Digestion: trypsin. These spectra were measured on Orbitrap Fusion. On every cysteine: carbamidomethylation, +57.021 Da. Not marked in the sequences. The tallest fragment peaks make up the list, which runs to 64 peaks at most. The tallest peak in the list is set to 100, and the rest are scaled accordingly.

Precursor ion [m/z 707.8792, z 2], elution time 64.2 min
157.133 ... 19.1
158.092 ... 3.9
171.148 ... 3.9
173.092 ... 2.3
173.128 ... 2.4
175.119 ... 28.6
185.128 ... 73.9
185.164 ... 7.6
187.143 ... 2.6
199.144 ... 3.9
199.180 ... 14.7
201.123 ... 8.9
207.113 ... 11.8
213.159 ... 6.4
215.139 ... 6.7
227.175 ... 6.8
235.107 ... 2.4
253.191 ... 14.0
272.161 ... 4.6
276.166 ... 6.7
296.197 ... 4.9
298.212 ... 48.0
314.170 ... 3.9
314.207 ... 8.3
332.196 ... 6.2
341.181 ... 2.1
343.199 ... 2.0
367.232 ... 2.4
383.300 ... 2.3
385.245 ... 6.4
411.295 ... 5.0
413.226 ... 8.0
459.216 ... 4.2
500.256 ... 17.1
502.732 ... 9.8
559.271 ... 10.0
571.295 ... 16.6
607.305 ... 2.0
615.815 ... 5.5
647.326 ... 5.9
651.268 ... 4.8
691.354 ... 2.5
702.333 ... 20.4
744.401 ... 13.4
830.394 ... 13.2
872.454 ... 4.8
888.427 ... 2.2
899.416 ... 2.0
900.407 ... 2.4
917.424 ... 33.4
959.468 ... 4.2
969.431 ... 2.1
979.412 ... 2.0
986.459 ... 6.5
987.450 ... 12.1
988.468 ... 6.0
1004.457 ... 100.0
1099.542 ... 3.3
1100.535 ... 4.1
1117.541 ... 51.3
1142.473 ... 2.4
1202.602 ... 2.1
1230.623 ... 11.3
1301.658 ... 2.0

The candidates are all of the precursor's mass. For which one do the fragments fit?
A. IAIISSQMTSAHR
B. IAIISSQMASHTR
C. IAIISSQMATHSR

The answer is B, IAIISSQMASHTR. Looking at matched b and y ions, we get 16 for A, 19 for B and 17 for C.

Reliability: 0.99
Ion assignments: 157.133 a2; 158.092 y1-NH3; 173.128 int(IS-CO); 175.119 y1; 185.128 b2; 199.180 int(II-CO); 201.123 int(IS); 227.175 int(II); 276.166 y2; 296.197 int(IIS-H2O); 298.212 b3; 314.207 int(IIS); 383.300 a4; 385.245 int(AIIS); 411.295 b4; 413.226 y3; 459.216 y8++; 500.256 y4; 502.732 y9++; 559.271 y10++; 571.295 y5; 607.305 y11-NH3++; 615.815 y11++; 702.333 y6; 830.394 y7; 899.416 y8-H2O; 900.407 y8-NH3; 917.424 y8; 1004.457 y9; 1117.541 y10; 1230.623 y11; 1301.658 y12